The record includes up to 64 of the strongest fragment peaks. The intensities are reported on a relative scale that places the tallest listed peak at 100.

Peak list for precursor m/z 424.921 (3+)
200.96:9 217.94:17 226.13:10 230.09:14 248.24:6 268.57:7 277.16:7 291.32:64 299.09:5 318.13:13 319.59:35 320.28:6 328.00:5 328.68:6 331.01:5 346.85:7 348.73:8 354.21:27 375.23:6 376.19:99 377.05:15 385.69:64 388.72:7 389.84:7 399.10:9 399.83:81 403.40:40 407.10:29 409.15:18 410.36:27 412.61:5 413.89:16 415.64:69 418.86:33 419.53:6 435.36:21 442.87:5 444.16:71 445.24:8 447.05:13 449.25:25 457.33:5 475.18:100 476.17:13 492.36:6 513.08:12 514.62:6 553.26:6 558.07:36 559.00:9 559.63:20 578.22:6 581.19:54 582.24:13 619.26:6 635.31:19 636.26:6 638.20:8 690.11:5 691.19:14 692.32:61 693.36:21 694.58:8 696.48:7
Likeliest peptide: [TMT6plex]-TIHGC[Carbamidomethyl]VK[TMT6plex] 0.99
Mods: a TMT 6/10/11-plex tag on the N-terminus, carbamidomethylation on C5 and a TMT 6/10/11-plex tag on K7
Elemental formula: C50[13C]8H99N13[15N]2O14S
Calculated monoisotopic mass: 1271.7426 Da
Matched intensity: 60%
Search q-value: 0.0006
Organism: Mus musculus
Residues whose order the peaks leave open: T1-I2
Assigned peaks: 376.19 [y1] | 475.18 [y2] | 635.31 [y3] | 318.13 [y3²⁺] | 692.32 [y4] | 346.85 [y4²⁺] | 415.64 [y5²⁺] | 444.16 [b2] | 581.19 [b3] | 291.32 [b3²⁺] | 638.20 [b4] | 319.59 [b4²⁺] | 399.83 [b5²⁺] | 449.25 [b6²⁺] | 553.26 [a3] | 418.86 [precursor-H2O³⁺] | 377.05 [y1 M+1] | 445.24 [b2 M+1] | 476.17 [y2 M+1] | 582.24 [b3 M+1] | 636.26 [y3 M+1] | 693.36 [y4 M+1]

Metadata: The study covers Homo sapiens and Mus musculus. Experimental condition: material: hippocampus; tmt channels: Ubqln2 knockout and wild type littermates mixed; method: TMT10-plex SPS-MS3, Orbitrap Fusion; fraction: 11. The sample was digested using trypsin. Note that fragmentation was by CID. Low-resolution MS/MS; allow 0.5 m/z on fragment masses.